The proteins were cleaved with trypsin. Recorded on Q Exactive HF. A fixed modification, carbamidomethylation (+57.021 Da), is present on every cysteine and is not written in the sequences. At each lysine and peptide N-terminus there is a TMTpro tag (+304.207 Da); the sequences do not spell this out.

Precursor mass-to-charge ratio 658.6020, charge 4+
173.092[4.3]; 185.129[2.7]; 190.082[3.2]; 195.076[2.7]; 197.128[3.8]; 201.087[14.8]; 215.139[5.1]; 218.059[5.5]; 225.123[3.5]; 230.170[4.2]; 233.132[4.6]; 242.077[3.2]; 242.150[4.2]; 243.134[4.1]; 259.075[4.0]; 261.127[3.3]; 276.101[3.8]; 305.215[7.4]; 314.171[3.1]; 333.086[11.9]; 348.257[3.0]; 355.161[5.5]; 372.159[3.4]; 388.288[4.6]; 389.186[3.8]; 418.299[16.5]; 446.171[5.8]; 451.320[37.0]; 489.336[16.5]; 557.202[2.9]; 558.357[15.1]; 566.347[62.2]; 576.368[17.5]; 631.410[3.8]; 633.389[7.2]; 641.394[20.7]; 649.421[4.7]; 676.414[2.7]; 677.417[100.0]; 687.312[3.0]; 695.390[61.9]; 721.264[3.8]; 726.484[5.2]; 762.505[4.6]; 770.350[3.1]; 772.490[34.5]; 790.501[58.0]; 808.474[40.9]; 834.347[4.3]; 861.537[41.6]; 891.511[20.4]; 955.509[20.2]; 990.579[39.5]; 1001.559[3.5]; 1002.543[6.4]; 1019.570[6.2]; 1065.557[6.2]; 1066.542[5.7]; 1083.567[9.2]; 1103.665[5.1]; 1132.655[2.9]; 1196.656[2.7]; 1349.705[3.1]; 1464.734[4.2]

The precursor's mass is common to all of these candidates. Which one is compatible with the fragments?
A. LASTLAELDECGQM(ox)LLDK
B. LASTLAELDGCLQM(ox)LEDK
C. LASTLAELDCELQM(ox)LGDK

LASTLAELDGCLQM(ox)LEDK, labeled B. The counts of b and y ions that match are 10 for A, 15 for B and 10 for C.

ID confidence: 0.99
Fragment matches: 451.320: y1 +K, 566.347: y2 +D, 695.390: y3 +E, 808.474: y4 +L, 955.509: y5 +M(ox), 1083.567: y6 +Q, 1196.656: y7 +L, 418.299: b1 +L, 489.336: b2 +A, 576.368: b3 +S, 677.417: b4 +T, 790.501: b5 +L, 861.537: b6 +A, 990.579: b7 +E, 1103.665: b8 +L, 891.511: y5-CH4SO, 1019.570: y6-CH4SO, 1065.557: y6-H2O, 1066.542: y6-NH3, 1132.655: y7-CH4SO, 1349.705: y9-CH4SO, 1464.734: y10-CH4SO, 558.357: b3-H2O, 772.490: b5-H2O, 649.421: a4, 762.505: a5, 173.092: int. AE-CO, 185.129: int. LA, 197.128: int. TL-H2O, 201.087: int. AE, 215.139: int. TL, 218.059: int. GC, 225.123: int. EL-H2O, 233.132: int. M(ox)L-CO, 242.150: int. LQ, 243.134: int. EL, 261.127: int. M(ox)L, 276.101: int. QM(ox), 314.171: int. LAE, 333.086: int. DGC, 389.186: int. LQM(ox), 446.171: int. LDGC, 305.215: cleaved tag